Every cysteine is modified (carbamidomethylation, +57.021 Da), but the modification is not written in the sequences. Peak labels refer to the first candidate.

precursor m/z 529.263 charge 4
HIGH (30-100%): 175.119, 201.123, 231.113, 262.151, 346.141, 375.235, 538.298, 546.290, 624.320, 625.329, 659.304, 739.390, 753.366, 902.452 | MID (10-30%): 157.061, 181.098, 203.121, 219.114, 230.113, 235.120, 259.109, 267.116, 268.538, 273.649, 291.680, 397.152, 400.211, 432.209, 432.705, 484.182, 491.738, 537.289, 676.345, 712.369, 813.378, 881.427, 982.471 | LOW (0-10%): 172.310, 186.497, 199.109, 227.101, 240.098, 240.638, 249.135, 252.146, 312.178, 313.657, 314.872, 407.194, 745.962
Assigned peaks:
- y1, 175.119
- y2, 312.178
- y4++, 240.638
- y5, 537.289
- y6, 624.320
- y7, 753.366
- y8, 881.427
- y9, 982.471
- y9++, 491.738
- b3, 400.211
- b6, 739.390
- b7, 902.452
- y8-H2O++, 432.209
- y8-NH3++, 432.705
Peptide call: GWRLPEYMVTQESGPAHR (prob. 99%)
Modified residues: none | Chemical formula: C93H140N28O27S | Theoretical neutral mass: 2113.0163 Da | Share of listed intensity explained: 34% | Bond coverage: 11 of 17 | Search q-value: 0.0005 | Protein: RISC-loading complex subunit TARBP2 (Tarbp2, Q3SWU0) | Protein positions: 171-188 | Species: Rattus norvegicus

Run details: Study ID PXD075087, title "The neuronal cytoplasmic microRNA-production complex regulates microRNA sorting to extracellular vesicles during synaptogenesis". In terms of species, the sample is from Rattus norvegicus. The sample: material: primary embryonic neurons; time: 7 days in vitro; treatment: TRBP antibody immunoprecipitation. Digest: trypsin. Run on Q Exactive Plus.